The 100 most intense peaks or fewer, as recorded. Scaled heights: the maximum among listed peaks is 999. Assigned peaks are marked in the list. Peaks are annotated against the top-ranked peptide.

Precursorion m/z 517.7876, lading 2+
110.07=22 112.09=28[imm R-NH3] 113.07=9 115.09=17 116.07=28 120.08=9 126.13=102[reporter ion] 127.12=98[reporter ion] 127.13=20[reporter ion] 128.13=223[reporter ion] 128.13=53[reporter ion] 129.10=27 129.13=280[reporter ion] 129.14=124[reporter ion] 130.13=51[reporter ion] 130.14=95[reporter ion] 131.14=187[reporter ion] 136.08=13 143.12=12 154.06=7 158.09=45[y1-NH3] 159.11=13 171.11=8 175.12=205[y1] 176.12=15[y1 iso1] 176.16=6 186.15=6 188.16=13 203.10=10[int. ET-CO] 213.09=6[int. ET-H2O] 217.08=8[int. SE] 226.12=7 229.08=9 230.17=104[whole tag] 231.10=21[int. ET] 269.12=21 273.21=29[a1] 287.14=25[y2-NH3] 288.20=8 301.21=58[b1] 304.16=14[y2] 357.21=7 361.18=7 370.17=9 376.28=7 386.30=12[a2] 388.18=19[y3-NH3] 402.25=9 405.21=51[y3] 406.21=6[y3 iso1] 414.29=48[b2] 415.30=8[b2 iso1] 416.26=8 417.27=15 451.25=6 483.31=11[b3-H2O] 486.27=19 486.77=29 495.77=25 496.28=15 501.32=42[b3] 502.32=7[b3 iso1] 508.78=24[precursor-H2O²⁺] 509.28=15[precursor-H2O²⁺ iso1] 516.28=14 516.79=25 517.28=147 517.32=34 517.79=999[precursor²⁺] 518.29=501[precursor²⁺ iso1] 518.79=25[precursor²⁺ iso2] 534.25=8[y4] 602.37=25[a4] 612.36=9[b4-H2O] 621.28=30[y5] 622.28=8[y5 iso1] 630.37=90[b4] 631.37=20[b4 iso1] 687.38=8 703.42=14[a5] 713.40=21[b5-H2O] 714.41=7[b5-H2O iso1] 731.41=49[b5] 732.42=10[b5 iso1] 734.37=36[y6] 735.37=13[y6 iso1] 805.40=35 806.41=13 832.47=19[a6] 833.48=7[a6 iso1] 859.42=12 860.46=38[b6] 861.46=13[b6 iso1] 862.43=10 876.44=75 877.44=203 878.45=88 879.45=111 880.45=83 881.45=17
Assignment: (+229.16)-AISETER
Probability: 99%
Alternatives: none close
Formula: C40[13C]4H76N11[15N]O16 | Monoisotopic mass: 1033.5607 Da | Error: -0.0 ppm | Share of listed intensity explained: 76% | Bond coverage: 6 of 6 | Species: Synechococcus elongatus | Observed mass: 1033.561 Da | Order not shown by the fragments: none

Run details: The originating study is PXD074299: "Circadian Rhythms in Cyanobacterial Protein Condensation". The sample was taken from Synechococcus elongatus PCC 7942 = FACHB-805. Sample conditions: strain: PCC 7942; time: dawn; extract: insoluble pellet fraction. Enzyme: trypsin. Fragmentation by HCD; spectra measured on Orbitrap Fusion Lumos.